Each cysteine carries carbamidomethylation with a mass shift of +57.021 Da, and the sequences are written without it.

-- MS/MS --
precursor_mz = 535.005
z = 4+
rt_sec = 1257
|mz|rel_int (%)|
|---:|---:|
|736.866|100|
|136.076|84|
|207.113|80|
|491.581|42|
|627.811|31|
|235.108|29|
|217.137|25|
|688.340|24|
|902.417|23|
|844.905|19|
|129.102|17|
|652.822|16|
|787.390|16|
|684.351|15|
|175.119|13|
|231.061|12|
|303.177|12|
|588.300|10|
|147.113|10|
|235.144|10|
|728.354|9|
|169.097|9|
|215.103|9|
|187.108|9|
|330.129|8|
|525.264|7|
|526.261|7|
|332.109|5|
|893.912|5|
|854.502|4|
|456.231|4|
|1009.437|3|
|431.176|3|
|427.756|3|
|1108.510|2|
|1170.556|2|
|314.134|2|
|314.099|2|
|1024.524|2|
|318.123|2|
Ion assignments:
| m/z | ion |
|---|---|
| 136.076 | imm Y |
| 169.097 | int. PA |
| 175.119 | y(1) |
| 187.108 | int. VD-CO |
| 207.113 | a(2) |
| 215.103 | int. VD |
| 231.061 | int. DD |
| 235.108 | b(2) |
| 303.177 | y(2) |
| 314.099 | int. DDT-H2O |
| 314.134 | int. DTP |
| 330.129 | int. VDD |
| 332.109 | int. DDT |
| 431.176 | int. VDDT |
| 491.581 | y(12)+++ |
| 525.264 | y(13)+++ |
| 588.300 | y(9)++ |
| 652.822 | y(10)++ |
| 688.340 | y(11)++ |
| 728.354 | y(12)-NH3++ |
| 736.866 | y(12)++ |
| 787.390 | y(13)++ |
| 844.905 | y(14)++ |
| 893.912 | y(15)-NH3++ |
| 902.417 | y(15)++ |
Top hit: AYVDDTPAEQMKAEREQR [near certain, 99%]
Modified residues: none
Elemental formula: C88H141N27O33S
Calculated mass: 2135.9906 Da
Neutral mass: 2135.991 Da

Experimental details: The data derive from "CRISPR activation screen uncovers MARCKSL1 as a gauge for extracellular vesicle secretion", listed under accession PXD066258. Species: Homo sapiens. Proteins were cut into peptides with trypsin. Fragmented using HCD.